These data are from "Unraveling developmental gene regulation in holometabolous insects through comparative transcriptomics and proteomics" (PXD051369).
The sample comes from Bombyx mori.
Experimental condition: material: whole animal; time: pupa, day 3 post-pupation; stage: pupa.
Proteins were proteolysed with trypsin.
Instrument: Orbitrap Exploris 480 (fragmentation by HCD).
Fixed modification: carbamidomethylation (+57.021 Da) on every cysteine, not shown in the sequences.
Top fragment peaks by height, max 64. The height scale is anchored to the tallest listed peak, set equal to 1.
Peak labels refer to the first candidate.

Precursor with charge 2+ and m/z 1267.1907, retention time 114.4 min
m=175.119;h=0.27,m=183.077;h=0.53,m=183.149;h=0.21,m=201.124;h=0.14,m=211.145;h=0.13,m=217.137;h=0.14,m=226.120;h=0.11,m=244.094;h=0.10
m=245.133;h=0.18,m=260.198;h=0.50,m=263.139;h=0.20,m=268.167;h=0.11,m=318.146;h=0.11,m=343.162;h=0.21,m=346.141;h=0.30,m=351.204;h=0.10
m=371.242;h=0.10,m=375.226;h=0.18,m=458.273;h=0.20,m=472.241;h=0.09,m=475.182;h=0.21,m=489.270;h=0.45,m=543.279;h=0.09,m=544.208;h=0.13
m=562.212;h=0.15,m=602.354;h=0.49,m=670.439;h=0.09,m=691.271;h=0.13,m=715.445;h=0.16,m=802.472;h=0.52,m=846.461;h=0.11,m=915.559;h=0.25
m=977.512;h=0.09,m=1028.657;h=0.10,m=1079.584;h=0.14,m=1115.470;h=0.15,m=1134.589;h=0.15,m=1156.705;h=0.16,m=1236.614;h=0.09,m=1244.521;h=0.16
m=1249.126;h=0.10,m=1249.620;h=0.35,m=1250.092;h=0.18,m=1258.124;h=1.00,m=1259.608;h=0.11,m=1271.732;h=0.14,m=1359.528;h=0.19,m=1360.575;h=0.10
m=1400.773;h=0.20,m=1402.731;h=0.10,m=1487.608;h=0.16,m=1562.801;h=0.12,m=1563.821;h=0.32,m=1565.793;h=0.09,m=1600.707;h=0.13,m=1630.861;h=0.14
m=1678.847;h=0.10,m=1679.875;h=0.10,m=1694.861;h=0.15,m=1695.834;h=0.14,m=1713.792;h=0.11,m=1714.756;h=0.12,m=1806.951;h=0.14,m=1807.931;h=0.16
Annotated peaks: 175.119 = y1 +R, 371.242 = y3 +PV, 458.273 = y4 +S, 1079.584 = y9, 1694.861 = y15, 1807.931 = y16 +I, 245.133 = b2 +LM, 1562.801 = y13-H2O, 1630.861 = y15-CH4SO, 217.137 = a2
Sequence: LMLPLGTIGGLEMQM(+15.99)YVIVSPVR [leaning] / LMLPLGTIGGLEM(+15.99)QMYVIVSPVR [doubtful]
Same sequence; the site is what is uncertain.